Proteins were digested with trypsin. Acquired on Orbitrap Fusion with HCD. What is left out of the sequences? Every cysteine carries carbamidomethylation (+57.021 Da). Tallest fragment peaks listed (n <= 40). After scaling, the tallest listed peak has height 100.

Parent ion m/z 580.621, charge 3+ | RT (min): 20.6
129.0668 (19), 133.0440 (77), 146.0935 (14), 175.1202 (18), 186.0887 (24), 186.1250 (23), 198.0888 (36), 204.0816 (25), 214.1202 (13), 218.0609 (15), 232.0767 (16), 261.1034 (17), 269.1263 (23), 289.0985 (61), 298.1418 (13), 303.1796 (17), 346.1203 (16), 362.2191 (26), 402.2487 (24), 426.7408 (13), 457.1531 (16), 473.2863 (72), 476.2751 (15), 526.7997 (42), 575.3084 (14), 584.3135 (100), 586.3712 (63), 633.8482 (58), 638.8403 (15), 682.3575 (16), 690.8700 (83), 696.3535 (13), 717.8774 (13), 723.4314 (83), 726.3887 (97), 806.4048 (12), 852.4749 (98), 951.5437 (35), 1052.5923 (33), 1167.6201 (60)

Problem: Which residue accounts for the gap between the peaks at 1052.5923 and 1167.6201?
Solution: The gap comes to 115.0278. The residue that fits is aspartate (D), residue mass 115.0269.

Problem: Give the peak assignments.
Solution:
y10(2+) 584.3135
y7 852.4749
y13(2+) 726.3887
y12(2+) 690.8700
y6 723.4314
imm. C(cam) 133.0440
y4 473.2863
y5 586.3712
b3 289.0985
y10 1167.6201
y11(2+) 633.8482
y9(2+) 526.7997
y8 951.5437
y9 1052.5923
y6(2+) 362.2191
int(CA-CO) 204.0816
int(AN) 186.0887
y3 402.2487
int(NV-CO) 186.1250
b2 129.0668
y1 175.1202
y2 303.1796
a3 261.1034
b5-NH3 457.1531
int(CA) 232.0767
y12-NH3(2+) 682.3575
int(CAN) 346.1203
int(GC) 218.0609
y8(2+) 476.2751
y10-H2O(2+) 575.3084
y13-NH3(2+) 717.8774
y7(2+) 426.7408
int(NV) 214.1202
y14(2+) 806.4048

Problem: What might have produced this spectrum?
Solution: AGCANVDTVEHLAVQR
P(correct): 99%

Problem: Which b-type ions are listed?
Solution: b2 and b3.

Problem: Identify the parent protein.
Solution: Serine hydroxymethyltransferase (glyA, A0A2C9CE24, Kuenenia stuttgartiensis), residues 62 to 77.

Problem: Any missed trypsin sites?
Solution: No missed sites.